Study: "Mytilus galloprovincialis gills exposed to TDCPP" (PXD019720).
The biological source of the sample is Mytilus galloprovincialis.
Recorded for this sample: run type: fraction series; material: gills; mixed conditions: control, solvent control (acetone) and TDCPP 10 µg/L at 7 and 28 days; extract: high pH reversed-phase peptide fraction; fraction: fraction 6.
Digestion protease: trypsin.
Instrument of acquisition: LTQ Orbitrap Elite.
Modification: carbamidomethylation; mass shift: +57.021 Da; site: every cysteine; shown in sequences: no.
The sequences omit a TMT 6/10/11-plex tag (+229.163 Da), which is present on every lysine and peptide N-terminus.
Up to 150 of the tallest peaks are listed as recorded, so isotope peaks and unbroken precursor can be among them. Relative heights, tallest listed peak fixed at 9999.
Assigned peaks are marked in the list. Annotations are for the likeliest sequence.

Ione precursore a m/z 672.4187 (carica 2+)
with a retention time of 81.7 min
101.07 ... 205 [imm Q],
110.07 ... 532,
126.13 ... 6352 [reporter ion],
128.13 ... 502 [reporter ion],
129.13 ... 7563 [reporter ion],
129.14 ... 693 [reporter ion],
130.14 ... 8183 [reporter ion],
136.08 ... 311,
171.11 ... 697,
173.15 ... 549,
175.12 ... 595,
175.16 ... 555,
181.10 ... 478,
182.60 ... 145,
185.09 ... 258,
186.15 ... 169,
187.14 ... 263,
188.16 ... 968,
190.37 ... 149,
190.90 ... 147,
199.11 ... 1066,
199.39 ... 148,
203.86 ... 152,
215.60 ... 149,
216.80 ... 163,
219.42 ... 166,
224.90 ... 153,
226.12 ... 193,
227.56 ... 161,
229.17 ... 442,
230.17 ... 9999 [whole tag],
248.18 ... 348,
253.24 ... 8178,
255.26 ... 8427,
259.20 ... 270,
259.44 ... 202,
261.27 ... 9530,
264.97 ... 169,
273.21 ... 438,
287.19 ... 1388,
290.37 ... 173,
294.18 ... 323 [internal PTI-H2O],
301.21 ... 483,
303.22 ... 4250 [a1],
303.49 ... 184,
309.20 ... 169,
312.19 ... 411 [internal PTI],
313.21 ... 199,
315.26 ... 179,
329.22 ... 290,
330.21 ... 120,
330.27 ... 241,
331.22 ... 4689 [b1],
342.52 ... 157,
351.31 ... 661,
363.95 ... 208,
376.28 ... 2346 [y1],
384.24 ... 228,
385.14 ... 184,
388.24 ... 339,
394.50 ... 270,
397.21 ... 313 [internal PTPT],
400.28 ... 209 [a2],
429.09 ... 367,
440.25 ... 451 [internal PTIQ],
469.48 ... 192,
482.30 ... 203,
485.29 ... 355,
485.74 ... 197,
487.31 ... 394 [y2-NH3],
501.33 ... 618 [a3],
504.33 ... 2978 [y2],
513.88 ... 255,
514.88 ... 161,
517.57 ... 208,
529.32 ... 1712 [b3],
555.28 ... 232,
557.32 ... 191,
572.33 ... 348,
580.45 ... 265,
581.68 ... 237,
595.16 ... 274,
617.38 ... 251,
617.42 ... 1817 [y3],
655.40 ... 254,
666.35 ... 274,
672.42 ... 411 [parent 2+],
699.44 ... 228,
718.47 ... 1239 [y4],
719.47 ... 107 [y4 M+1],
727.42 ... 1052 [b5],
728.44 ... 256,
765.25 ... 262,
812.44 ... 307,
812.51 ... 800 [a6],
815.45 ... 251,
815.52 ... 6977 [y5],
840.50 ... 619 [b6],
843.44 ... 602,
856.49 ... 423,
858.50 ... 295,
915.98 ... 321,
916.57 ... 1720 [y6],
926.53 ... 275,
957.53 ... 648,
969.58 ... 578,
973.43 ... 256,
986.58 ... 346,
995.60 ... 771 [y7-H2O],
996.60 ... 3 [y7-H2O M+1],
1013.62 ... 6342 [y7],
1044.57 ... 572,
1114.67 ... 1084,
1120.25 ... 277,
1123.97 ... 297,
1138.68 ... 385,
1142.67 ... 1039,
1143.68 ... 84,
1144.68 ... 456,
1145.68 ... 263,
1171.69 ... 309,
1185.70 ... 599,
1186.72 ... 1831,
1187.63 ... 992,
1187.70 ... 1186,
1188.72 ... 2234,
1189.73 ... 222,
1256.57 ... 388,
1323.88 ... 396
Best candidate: TPTPTIQK
Posterior probability: 0.99
Modified residues: only the fixed ones | Elemental formula: C55[13C]8H108N12[15N]2O17 | Calculated mass: 1342.8226 Da | Cleavages seen: 7 of 7 | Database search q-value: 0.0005 | Species: Mytilus galloprovincialis | Precursor neutral mass: 1342.823 Da